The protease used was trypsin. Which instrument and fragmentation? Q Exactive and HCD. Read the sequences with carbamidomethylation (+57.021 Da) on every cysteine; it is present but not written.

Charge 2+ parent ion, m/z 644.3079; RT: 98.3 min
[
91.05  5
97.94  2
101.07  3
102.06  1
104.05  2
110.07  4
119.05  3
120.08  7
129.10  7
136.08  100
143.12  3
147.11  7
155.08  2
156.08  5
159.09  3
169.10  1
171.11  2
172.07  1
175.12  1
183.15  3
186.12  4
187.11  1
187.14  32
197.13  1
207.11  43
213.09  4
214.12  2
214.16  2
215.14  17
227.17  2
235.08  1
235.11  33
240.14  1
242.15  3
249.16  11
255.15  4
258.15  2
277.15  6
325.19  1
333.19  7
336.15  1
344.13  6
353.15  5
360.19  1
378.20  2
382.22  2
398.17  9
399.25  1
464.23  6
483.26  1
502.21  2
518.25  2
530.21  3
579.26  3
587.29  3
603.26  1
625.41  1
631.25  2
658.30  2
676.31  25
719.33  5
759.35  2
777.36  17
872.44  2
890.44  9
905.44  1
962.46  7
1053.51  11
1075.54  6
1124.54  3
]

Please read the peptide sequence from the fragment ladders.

A neutral mass of 1286.601 Da follows from the precursor at m/z 644.3079 with charge 2+.

y ions, from the C-terminus, starting at water plus a proton (19.018):
y1 147.11: +128.09 = K
y2 333.19: +186.08 = W
y3 464.23: +131.04 = M
y4 579.26: +115.03 = D
y5 676.31: +97.05 = P
y6 777.36: +101.05 = T
y7 890.44: +113.08 = L/I
y8 1053.51: +163.07 = Y
y9 1124.54: +71.03 = A
Last y -> MH+ (whole peptide): 163.07 = Y

With a proton (1.007) as the starting point, the b ladder from the N-terminus reads:
b2 235.11: +234.10 = possibly A + Y, or F + S, or H + P
b3 398.17: +163.06 = Y

The match is the peptide YAYLTPDMWK. Its calculated mass is 1286.601 Da. These steps cannot tell L from I.

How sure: confident, 99%
Peak identities:
y1+: 147.11
y2+: 333.19
y3+: 464.23
y4+: 579.26
y5+: 676.31
y6+: 777.36
y7+: 890.44
y8+: 1053.51
y9+: 1124.54
b2+: 235.11
b3+: 398.17
y1-H2O+: 129.10
y5-H2O+: 658.30
y6-H2O+: 759.35
y7-H2O+: 872.44
y8-H2O++: 518.25
a2+: 207.11
internal LT-CO: 187.14
internal LT-H2O: 197.13
internal PD: 213.09
internal LT: 215.14
internal YL-CO: 249.16
internal YL: 277.15
internal PDM: 344.13
internal YLT-H2O: 360.19
internal YLT: 378.20
internal PDMW: 530.21
Imm-M: 104.05
Imm-Y: 136.08
Imm-W: 159.09